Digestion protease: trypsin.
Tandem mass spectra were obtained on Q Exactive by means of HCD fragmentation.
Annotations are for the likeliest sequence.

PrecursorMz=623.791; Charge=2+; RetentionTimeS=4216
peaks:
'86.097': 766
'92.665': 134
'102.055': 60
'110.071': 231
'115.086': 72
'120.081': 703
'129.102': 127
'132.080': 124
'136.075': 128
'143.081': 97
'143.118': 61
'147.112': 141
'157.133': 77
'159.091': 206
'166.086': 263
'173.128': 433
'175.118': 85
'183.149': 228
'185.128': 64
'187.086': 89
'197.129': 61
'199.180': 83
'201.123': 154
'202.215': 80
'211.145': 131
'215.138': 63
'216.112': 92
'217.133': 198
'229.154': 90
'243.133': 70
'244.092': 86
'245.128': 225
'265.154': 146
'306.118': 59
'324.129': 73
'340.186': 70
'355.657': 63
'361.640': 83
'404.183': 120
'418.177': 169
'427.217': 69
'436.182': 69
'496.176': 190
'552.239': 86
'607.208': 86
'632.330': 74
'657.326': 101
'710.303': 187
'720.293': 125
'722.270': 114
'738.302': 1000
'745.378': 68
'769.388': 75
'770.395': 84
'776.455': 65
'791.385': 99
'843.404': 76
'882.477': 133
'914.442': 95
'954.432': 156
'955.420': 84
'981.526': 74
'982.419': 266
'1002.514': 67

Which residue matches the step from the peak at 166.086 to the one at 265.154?
The residue matching the gap of 99.068 is valine (V), residue mass 99.068.

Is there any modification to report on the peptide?
No.

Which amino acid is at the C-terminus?
Phenylalanine, F.

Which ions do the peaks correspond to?
738.302 [b7] | 86.097 [imm L/I] | 120.081 [imm F] | 982.419 [b9] | 166.086 [y1] | 110.071 [imm H] | 183.149 [int LP-CO] | 245.128 [int PF] | 217.133 [int PF-CO] | 496.176 [b5] | 710.303 [a7] | 418.177 [b8++] | 954.432 [a9] | 265.154 [y2] | 211.145 [int LP] | 720.293 [b7-H2O] | 607.208 [b6-H2O] | 324.129 [b3] | 243.133 [int EL] | 340.186 [int ELP] | 215.138 [int EL-CO] | 102.055 [imm E] | 306.118 [b3-H2O]

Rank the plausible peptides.
ADHGDELPFVF (0.99)

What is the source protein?
Cocaine esterase (CES2, O00748), residues 455 to 465.

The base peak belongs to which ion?
Peak m/z 738.302 -> b7: the first 7 residues (ADHGDEL), charge 1+.